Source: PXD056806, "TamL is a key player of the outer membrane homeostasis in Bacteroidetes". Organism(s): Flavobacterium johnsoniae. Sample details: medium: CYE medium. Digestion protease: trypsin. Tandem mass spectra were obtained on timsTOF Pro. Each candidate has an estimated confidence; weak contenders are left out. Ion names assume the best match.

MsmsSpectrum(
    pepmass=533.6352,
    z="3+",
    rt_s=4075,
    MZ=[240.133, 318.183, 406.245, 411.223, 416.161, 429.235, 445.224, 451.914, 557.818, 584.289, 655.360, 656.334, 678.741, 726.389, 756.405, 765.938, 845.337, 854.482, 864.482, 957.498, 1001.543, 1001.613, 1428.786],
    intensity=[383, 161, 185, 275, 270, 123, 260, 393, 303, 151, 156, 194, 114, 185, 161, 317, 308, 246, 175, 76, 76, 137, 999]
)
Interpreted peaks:
ion	m/z
y7	854.482
y8 +F	1001.543
y9(2+) +L	557.818
y12 +NSL	1428.786
Sequence: AVNSLLFVTHQLEK
ID confidence: fairly high, 90%
Modifications: none
Explained intensity: 29%
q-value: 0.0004
Neutral mass: 1597.884 Da
Order not shown by the fragments: A1-V2, N3-L5, V8-K14